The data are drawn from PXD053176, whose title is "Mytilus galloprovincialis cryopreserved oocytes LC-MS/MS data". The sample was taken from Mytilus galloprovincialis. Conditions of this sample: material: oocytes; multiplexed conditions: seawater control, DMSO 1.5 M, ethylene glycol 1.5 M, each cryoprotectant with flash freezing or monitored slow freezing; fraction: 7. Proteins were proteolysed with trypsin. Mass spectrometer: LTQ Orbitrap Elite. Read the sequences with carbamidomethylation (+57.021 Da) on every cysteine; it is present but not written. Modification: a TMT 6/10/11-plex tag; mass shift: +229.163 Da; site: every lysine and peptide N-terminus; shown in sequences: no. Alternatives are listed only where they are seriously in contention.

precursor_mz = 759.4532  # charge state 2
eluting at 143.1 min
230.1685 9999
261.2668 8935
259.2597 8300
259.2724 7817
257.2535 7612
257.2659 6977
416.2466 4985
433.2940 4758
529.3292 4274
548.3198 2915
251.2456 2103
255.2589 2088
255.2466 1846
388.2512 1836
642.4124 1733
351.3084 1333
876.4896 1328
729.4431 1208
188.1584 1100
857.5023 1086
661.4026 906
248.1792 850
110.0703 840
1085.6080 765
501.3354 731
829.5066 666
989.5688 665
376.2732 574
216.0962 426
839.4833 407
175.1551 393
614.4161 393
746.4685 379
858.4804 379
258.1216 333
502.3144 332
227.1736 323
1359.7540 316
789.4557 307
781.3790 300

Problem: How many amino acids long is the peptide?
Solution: 9 residues.

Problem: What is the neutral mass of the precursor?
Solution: The expression (m/z − 1.00728) × 2 evaluates to 1516.892 Da.

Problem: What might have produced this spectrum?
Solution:
* WLISQIN[Deamidated]GK, near certain

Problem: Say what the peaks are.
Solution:
230.1685: whole tag
376.2732: y1
388.2512: a1
416.2466: b1
433.2940: y2
501.3354: a2
529.3292: b2
548.3198: y3
614.4161: a3
642.4124: b3
661.4026: y4
729.4431: b4
789.4557: y5
829.5066: a5
839.4833: b5-H2O
857.5023: b5
858.4804: y6-H2O
876.4896: y6
989.5688: y7
1085.6080: b7

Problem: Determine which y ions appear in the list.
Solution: y1, y2, y3, y4, y5, y6 and y7.